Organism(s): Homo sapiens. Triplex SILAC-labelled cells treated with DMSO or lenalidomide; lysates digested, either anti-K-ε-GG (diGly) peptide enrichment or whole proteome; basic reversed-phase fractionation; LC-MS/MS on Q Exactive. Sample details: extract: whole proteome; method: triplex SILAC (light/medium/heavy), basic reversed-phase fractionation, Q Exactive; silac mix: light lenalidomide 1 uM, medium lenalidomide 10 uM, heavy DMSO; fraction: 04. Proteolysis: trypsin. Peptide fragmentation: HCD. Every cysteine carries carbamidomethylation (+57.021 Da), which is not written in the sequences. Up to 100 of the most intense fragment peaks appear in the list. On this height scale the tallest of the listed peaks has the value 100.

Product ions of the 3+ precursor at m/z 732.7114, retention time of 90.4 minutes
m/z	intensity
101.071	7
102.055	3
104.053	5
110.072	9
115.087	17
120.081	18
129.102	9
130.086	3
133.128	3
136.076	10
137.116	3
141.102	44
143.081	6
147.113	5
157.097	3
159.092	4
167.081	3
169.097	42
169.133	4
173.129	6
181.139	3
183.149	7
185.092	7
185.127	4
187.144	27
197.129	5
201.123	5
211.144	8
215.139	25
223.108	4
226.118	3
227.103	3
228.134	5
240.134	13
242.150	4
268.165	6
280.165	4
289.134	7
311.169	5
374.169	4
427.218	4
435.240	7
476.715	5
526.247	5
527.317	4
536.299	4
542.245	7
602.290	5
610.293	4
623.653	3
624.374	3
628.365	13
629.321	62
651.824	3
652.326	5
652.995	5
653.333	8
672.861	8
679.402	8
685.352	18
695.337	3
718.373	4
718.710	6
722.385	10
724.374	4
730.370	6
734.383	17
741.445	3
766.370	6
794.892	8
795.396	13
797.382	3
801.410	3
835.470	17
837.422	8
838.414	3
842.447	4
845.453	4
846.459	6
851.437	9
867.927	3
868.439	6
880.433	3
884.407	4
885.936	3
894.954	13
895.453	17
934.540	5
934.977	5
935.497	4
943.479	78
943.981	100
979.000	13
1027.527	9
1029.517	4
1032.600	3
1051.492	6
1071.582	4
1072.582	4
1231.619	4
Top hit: [Carbamyl]-VPAPSIEDICHVLSTVCKK (confidence 0.99)
Mass error: +2.1 ppm
Cleavages seen: 15 of 18
Observed mass: 2195.112 Da
Stretches of unproven order: S14-V16, C17-K18
Peak labels:
102.06: immonium E
110.07: immonium H
115.09: a1
129.10: y1-H2O
130.09: y1-NH3
143.08: b1
147.11: y1
240.13: b2
311.17: b3
427.22: PSIE internal
435.24: y3
536.30: y9²⁺
542.25: PSIED internal
629.32: y16³⁺
672.86: y11²⁺
685.35: y18³⁺
722.39: y6
730.37: y12²⁺
794.89: y13²⁺
795.40: y13²⁺+i
835.47: y7
851.44: y14²⁺
885.94: y15-H2O²⁺
894.95: y15²⁺
895.45: y15²⁺+i
934.54: y8
934.98: y16-NH3²⁺
943.48: y16²⁺
943.98: y16²⁺+i
979.00: y17²⁺
1027.53: y18²⁺
1071.58: y9
1072.58: y9+i
1231.62: y10